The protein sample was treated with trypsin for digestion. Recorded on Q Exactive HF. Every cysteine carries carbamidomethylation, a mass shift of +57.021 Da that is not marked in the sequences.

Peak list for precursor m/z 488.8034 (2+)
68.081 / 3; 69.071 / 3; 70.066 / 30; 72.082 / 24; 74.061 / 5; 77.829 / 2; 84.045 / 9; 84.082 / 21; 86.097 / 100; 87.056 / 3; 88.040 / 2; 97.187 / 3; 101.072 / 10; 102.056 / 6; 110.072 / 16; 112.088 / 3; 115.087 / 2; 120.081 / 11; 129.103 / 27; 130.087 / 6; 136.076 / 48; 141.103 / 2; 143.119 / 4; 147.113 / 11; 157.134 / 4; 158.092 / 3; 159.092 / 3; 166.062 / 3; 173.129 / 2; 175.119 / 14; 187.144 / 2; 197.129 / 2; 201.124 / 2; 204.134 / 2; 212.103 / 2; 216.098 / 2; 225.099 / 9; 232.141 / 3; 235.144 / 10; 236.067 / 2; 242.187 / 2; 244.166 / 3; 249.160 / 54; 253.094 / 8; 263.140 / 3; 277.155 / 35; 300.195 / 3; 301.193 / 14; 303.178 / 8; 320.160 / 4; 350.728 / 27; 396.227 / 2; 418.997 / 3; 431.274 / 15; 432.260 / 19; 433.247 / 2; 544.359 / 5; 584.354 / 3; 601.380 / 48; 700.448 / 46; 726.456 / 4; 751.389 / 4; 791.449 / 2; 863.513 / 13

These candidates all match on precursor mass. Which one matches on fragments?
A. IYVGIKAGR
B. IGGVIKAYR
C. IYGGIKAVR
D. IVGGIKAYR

Candidate A. Count the b and y ions that match: 13 for A, 3 for B, 6 for C and 3 for D.

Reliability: confident
Marked peaks:
* 72.082 = imm(V)
* 84.082 = imm(K-NH3)
* 86.097 = imm(L/I)
* 112.088 = imm(R-NH3)
* 136.076 = imm(Y)
* 158.092 = y1-NH3
* 175.119 = y1
* 232.141 = y2
* 235.144 = int. YV-CO
* 242.187 = int. IK
* 249.160 = a2
* 263.140 = int. YV
* 277.155 = b2
* 301.193 = y6(2+)
* 303.178 = y3
* 320.160 = int. YVG
* 350.728 = y7(2+)
* 431.274 = y4
* 432.260 = y8(2+)
* 433.247 = b4
* 544.359 = y5
* 584.354 = y6-NH3
* 601.380 = y6
* 700.448 = y7
* 863.513 = y8